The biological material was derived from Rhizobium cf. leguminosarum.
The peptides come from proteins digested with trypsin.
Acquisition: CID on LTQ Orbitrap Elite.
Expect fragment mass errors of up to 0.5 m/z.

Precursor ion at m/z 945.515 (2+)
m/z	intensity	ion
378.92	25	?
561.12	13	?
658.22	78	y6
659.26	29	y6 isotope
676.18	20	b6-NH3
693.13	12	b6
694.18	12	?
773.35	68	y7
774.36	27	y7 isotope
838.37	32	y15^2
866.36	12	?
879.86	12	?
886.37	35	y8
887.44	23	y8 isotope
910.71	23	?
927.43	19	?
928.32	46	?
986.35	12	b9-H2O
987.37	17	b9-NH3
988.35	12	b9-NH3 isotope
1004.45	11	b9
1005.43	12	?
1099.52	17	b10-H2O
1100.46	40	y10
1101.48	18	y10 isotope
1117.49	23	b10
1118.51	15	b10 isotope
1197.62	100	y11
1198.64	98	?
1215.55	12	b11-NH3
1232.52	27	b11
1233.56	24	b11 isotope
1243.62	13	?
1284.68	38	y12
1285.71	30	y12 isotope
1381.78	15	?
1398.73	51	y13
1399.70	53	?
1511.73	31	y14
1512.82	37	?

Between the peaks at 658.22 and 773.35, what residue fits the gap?
The spacing of 115.13 matches aspartate (D), whose residue mass is 115.03.

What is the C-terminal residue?
K, that is, lysine.

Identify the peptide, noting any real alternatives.
NTYINSPTLLDPSLTLK
Estimated probability: 0.99

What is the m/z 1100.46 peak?
m/z 1100.46 is identified as y10, representing the last 10 residues (TLLDPSLTLK), charge 1+.

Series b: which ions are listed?
b6, b9, b10 and b11.

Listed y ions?
y6, y7, y8, y10, y11, y12, y13, y14 and y15.